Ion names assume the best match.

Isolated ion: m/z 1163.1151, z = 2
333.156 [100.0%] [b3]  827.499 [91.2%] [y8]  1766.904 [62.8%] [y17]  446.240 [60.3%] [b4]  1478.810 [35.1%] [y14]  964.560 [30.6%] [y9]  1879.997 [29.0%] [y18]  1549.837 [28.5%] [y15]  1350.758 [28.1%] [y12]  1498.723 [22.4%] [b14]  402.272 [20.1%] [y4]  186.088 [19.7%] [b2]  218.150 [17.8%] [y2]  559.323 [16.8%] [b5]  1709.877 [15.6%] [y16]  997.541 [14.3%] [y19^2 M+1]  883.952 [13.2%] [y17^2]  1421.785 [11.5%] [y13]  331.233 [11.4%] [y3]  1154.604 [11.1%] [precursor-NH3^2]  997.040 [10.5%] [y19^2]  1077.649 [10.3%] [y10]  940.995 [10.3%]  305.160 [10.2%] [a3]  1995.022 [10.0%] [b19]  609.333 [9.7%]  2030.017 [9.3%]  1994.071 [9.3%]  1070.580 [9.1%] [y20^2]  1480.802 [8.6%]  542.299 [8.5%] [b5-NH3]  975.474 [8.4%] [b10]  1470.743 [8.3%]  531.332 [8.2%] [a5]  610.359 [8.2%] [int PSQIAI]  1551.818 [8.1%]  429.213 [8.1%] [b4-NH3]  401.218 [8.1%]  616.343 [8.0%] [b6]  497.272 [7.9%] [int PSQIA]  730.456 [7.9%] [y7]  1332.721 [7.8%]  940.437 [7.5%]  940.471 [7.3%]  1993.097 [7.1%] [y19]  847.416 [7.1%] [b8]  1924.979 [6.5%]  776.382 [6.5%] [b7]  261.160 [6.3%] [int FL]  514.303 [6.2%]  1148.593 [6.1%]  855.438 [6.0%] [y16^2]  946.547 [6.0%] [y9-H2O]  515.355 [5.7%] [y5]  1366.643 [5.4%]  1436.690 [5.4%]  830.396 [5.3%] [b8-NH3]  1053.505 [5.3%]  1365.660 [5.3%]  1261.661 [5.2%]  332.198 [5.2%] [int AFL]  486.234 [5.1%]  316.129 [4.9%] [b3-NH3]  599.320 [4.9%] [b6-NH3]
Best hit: NAFLLGC(cam)AGAWSLHPSQIAIAK [99%]
Modifications: carbamidomethylation on C7
Calculated monoisotopic mass: 2324.2100 Da
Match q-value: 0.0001

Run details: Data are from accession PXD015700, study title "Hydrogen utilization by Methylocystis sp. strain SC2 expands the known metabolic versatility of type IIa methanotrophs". The sample derives from Methylocystis hydrogenophila. Proteolysis: trypsin. The mass spectrometer was Q Exactive.